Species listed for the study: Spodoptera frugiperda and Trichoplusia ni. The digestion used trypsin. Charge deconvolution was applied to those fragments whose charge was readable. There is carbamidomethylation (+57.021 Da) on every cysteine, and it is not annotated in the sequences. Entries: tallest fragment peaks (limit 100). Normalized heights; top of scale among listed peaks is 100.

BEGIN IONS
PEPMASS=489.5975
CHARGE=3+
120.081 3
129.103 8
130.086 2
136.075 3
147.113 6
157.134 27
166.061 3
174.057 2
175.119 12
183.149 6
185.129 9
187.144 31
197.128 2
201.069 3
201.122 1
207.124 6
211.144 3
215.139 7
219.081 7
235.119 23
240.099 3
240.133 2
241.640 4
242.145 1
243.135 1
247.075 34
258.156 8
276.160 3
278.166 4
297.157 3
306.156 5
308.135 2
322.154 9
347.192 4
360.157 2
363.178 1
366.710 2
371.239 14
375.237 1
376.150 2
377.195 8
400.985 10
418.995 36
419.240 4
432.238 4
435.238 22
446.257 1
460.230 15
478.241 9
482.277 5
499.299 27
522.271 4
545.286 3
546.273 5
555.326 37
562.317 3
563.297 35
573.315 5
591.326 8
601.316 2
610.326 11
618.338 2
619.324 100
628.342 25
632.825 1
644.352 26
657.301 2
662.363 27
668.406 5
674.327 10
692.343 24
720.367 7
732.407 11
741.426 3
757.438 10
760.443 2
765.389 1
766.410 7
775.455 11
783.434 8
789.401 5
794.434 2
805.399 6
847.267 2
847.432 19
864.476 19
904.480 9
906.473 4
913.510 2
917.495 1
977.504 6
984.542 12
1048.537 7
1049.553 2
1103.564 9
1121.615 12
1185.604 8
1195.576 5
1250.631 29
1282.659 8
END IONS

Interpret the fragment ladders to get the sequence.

A neutral mass of 1465.771 Da follows from the precursor at m/z 489.5975 with charge 3+.

y ladder as read from the C-terminus, with water plus a proton (19.018) as the base:
y1 175.119: +156.101 = R
y2 322.154: +147.035 = M(+15.99)
y3 435.238: +113.084 = L/I
y4 563.297: +128.059 = Q
y5 692.343: +129.046 = E
y7 906.473: +214.130 = perhaps L/I + T (order unknown)
y8 977.504: +71.031 = A
y9 1048.537: +71.033 = A
y10 1185.604: +137.067 = H
y11 1282.659: +97.055 = P
Step from the final y ion to the whole peptide (MH+): 184.12 = perhaps A + L/I (order unknown)

b ladder from the N-terminus, baseline proton = 1.007:
b2 185.129: +184.122 = perhaps A + L/I (order unknown)
b4 419.240: +234.111 = perhaps A + Y, or F + S, or H + P (order unknown)
b ion 662.363: +243.123 = perhaps D + K, or R + S (order unknown)
b ion 904.480: +242.117 = perhaps E + L/I, or N + Q (order unknown)

From b 662.363, y 906.473 and the neutral mass: 101.05 = T
From b 662.363, y 692.343 and the neutral mass: 113.08 = L/I

So far the sequence reads [gap 184.122]PHAATLEQLM(ox)R, with masses in place of the unread parts. Read L as L or I.

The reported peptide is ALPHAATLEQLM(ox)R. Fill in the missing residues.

AL weighs 184.121, for the gap of 184.122.
Total: 1465.771 Da calculated, 1465.771 Da from the precursor.

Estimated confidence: confident, 99%
Peaks accounted for: 157.134 a2, 175.119 y1, 185.129 b2, 258.156 y2-CH4SO, 306.156 PHA internal, 322.154 y2, 371.239 y3-CH4SO, 377.195 PHAA internal, 419.240 b4, 435.238 y3, 478.241 PHAAT internal, 499.299 y4-CH4SO, 545.286 y4-H2O, 546.273 y4-NH3, 563.297 y4, 573.315 b11²⁺, 591.326 PHAATL internal, 628.342 y5-CH4SO, 632.825 y11-H2O²⁺, 644.352 b7-H2O, 662.363 b7, 674.327 y5-H2O, 692.343 y5, 741.426 y6-CH4SO, 757.438 b8-H2O, 904.480 b9, 906.473 y7, 913.510 y8-CH4SO, 977.504 y8, 984.542 y9-CH4SO, 1048.537 y9, 1185.604 y10, 1282.659 y11